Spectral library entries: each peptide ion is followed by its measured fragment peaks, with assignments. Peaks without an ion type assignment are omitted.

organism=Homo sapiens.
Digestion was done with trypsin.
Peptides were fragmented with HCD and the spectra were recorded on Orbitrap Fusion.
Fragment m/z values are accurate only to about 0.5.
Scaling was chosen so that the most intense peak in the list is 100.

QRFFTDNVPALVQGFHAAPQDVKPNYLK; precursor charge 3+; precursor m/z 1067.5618
129.18 : 23 "y1-H2O"
136.13 : 11 "imm Y"
147.20 : 15 "y1"
212.14 : 13 "y3(2+)"
268.20 : 14 "b2-NH3"
285.16 : 14 "b2"
423.21 : 10 "y3"
553.36 : 12 "b9(2+)"
616.34 : 16 "y5-H2O"
634.36 : 82 "y5"
635.41 : 29 "y5 M+1"
762.47 : 22 "y6"
787.60 : 18 "b14(2+)"
795.35 : 21 "b6"
842.88 : 21 "y15(2+)"
861.49 : 29 "y7"
929.69 : 34 "b16(2+)"
965.17 : 42 "b17(2+)"
1000.76 : 100 "b18(2+)"
1008.47 : 44 "b8"
1201.67 : 83 "y10"
1202.70 : 44 "y10 M+1"
1272.67 : 30 "y11"
1284.26 : 26 "b23(2+)"
1343.82 : 21 "y12"
1344.71 : 19 "y12 M+1"
1388.81 : 19 "b12"
1389.73 : 21 "b25(2+)"
1480.80 : 13 "y13"
1684.80 : 8 "y15"
1720.97 : 7 "b15"
1839.77 : 3 "b16-H2O"
Match probability: 99%

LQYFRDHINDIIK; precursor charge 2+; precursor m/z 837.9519
129.25 : 4 "y1-H2O"
147.25 : 8 "y1"
242.34 : 8 "b2 or y2-H2O"
260.36 : 12 "y2"
373.50 : 7 "y3"
374.49 : 1 "y3 M+1"
480.83 : 2 "b7(2+)"
488.55 : 3 "y4"
602.59 : 4 "y5"
652.26 : 100 "b10(2+)"
708.43 : 19 "b5"
717.77 : 3 "y11(2+)"
765.32 : 18 "b12(2+)"
781.69 : 2 "y12(2+)"
823.50 : 6 "b6"
824.46 : 3 "b6 M+1"
829.30 : 12 "prec-H2O(2+)"
852.48 : 4 "y7"
960.46 : 4 "b7"
961.47 : 3 "b7 M+1"
1073.50 : 5 "b8"
1074.52 : 3 "b8 M+1"
1187.56 : 2 "b9"
1188.58 : 2 "b9 M+1"
1302.58 : 12 "b10"
1303.57 : 11 "b10 M+1"
Match probability: 99%

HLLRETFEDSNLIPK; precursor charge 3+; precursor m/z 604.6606
120.29 : 11 "imm F"
129.14 : 56 "y1-H2O"
147.11 : 26 "y1"
226.19 : 22 "y2-H2O"
244.19 : 100 "y2"
251.18 : 14 "b2"
340.22 : 7 "y3-NH3"
357.28 : 6 "y3"
453.28 : 5 "y4-NH3"
513.83 : 7 "b8(2+)"
571.55 : 13 "b9(2+)"
614.98 : 26 "b10(2+)"
662.99 : 39 "b11-H2O(2+)"
672.03 : 79 "b11(2+)"
728.20 : 40 "b12(2+)"
1141.66 : 3 "b9"
1142.63 : 2 "b9 M+1"
1228.62 : 3 "b10"
1342.65 : 11 "b11"
1343.60 : 9 "b11 M+1"
1455.75 : 4 "b12"
1456.78 : 4 "b12 M+1"
Match probability: 99%